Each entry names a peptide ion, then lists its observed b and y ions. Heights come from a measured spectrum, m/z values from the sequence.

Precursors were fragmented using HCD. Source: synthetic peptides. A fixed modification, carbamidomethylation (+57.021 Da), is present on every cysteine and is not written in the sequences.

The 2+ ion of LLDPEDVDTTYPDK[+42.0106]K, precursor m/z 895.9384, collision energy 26
147.113	30	y1
227.175	140	b2
317.218	180	y2
342.202	220	b3
529.298	639	y4
568.298	20	b5
692.361	170	y5
725.341	999	y12++
782.393	130	b7
782.854	270	y13++
793.409	120	y6
894.457	120	y7
1009.484	380	y8
1099.515	30	b10
1108.552	120	y9
1223.579	170	y10
1262.579	30	b11
1352.622	40	y11
1449.674	370	y12
1564.701	180	y13

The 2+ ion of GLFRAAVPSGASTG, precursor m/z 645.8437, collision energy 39
171.113	30	b2
177.087	360	y2
264.119	70	y3
318.181	20	b3
406.742	40	b8++
474.282	160	b4
478.769	20	b10++
479.210	10	y6
545.319	100	b5
576.262	150	y7
616.357	440	b6
715.425	999	b7
899.510	60	b9
956.531	250	b10
1027.568	100	b11
1114.600	30	b12

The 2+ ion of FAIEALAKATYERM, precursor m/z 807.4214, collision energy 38
150.058	40	y1
219.113	949	b2
306.159	210	y2
332.197	250	b3
435.202	40	y3
449.726	60	y7++
461.239	140	b4
485.245	60	y8++
532.277	220	b5
541.787	30	y9++
577.305	100	y10++
598.265	130	y4
641.827	80	y11++
645.361	40	b6
698.369	110	y12++
699.313	330	y5
733.887	50	y13++
770.350	739	y6
898.445	659	y7
969.482	999	y8
1082.566	669	y9
1153.603	569	y10
1282.646	549	y11
1395.730	100	y12

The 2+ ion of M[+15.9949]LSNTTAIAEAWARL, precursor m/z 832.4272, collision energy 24
132.102	94	y1
261.127	593	b2
288.203	187	y2
348.159	250	b3
359.240	343	y3
462.202	187	b4
545.319	375	y4
563.249	250	b5
616.357	406	y5
664.297	62	b6
702.367	187	y13++
735.334	156	b7
745.399	343	y6
766.880	437	b14++
816.436	999	y7
848.418	219	b8
929.520	687	y8
1000.557	780	y9
1048.498	94	b10
1101.605	687	y10
1119.535	187	b11
1202.653	406	y11
1316.696	468	y12
1403.728	593	y13

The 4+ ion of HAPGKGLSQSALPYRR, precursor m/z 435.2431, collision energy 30
175.119	99	y1
209.103	801	b2
246.140	25	b5++
274.651	37	b6++
296.172	111	y4++
331.193	62	b7++
352.714	25	y5++
363.178	111	b4
388.232	62	y6++
431.748	259	y7++
459.265	86	y12+++
478.272	86	y13+++
495.778	222	y8++
510.623	999	y14+++
534.302	173	y15+++
539.294	851	y9++
548.294	62	b6
574.315	136	b12++
591.336	111	y4
595.836	148	y10++
624.346	863	y11++
688.394	136	y12++
704.420	37	y5
716.905	432	y13++

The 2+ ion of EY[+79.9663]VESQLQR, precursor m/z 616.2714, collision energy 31
175.119	230	y1
303.178	280	y2
373.080	270	b2
416.262	350	y3
472.148	70	b3
544.320	260	y4
601.191	20	b4
631.352	999	y5
760.395	909	y6
859.463	579	y7
1102.493	50	y8

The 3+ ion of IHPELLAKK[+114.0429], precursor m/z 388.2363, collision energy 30
251.150	999	b2
261.156	130	y1
389.251	110	y2
456.779	50	y7++
460.288	160	y3
477.246	250	b4
573.372	100	y4
590.330	190	b5
686.456	110	y5
703.414	20	b6
774.451	10	b7
815.499	60	y6